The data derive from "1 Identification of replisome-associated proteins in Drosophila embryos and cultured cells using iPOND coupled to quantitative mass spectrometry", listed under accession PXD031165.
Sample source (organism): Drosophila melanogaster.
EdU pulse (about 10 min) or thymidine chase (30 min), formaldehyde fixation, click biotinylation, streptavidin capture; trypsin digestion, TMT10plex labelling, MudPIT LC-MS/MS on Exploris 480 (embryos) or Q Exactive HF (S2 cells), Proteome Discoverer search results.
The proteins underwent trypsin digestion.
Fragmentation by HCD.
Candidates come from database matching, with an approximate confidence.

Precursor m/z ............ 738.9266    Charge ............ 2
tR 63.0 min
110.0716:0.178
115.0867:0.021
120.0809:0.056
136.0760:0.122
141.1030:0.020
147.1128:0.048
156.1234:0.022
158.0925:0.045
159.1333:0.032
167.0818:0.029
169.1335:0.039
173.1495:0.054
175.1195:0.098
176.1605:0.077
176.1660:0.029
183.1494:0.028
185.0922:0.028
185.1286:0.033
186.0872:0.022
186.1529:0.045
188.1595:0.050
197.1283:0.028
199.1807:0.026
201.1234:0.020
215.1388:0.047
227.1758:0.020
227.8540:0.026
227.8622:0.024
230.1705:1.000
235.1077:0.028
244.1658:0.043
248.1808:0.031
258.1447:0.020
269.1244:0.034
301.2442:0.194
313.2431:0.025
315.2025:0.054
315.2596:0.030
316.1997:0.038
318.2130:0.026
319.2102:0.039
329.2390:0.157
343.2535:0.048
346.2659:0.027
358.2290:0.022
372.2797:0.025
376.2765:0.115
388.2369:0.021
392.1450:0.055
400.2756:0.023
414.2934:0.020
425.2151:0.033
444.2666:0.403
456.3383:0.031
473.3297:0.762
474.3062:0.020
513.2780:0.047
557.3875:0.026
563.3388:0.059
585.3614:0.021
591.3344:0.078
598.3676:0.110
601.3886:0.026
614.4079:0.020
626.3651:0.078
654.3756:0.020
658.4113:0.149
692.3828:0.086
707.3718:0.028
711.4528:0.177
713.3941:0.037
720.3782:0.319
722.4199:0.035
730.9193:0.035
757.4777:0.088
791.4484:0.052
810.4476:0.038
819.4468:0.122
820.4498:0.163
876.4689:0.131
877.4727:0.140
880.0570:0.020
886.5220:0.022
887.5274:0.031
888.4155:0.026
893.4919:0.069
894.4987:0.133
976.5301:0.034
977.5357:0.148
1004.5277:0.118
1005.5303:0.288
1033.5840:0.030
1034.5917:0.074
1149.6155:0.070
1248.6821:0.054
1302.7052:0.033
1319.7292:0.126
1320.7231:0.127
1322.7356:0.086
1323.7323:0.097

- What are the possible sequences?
  [TMT6plex]-VDFEVGQPK[TMT6plex]
Assignment confidence: 99%

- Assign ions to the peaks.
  [(376.2765, "y1"), (473.3297, "y2"), (601.3886, "y3"), (658.4113, "y4"), (757.4777, "y5"), (886.5220, "y6"), (1033.5840, "y7"), (329.2390, "b1"), (444.2666, "b2"), (591.3344, "b3"), (720.3782, "b4"), (819.4468, "b5"), (876.4689, "b6"), (1004.5277, "b7"), (301.2442, "a1"), (563.3388, "a3"), (692.3828, "a4"), (791.4484, "a5"), (976.5301, "a7"), (392.1450, "internal-DFE"), (120.0809, "imm(F)"), (230.1705, "intact tag"), (877.4727, "b6+i")]

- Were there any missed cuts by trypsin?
  No, none.

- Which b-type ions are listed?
  b1, b2, b3, b4, b5, b6 and b7.

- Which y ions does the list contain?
  y1, y2, y3, y4, y5, y6 and y7.

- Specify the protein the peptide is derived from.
  GM14617p (Mccc1, Q9V9T5), residues 602 to 610.